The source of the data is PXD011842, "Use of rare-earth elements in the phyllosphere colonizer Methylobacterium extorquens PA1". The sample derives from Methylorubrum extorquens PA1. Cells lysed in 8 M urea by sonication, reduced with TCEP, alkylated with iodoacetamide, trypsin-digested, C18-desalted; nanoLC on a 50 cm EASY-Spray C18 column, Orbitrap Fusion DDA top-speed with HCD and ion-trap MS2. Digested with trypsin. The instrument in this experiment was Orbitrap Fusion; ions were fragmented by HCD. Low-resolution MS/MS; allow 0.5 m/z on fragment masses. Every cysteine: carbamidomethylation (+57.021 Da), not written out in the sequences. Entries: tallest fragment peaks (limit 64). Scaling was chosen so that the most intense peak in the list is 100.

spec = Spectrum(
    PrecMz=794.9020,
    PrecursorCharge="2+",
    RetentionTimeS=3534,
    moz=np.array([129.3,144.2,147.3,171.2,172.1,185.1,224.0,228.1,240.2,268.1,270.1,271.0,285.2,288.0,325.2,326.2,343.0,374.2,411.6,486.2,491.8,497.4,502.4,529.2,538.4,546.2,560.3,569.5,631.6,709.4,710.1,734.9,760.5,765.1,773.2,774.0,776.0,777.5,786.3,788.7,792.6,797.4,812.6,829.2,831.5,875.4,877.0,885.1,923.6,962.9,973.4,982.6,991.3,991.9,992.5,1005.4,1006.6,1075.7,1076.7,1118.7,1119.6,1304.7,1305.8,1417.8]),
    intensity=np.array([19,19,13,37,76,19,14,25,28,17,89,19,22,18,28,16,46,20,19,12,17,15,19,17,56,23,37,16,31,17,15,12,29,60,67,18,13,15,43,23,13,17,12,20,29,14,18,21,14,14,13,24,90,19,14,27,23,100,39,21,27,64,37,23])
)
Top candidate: [+43.0058]-QLGGDPFAEAGEVKK (confidence 80%)
Observed mass: 1587.789 Da
Annotation:
144.2	a1+
147.3	y1+
172.1	b1+
268.1	b2-NH3+
285.2	b2+
325.2	b3-NH3+
497.4	b5-NH3+
538.4	y10++
560.3	y5+
631.6	y6+
709.4	y14++
760.5	y7+
786.3	precursor-H2O++
831.5	y8+
1075.7	y10+
1076.7	y10+ isotope
1304.7	y13+
1305.8	y13+ isotope
1417.8	y14+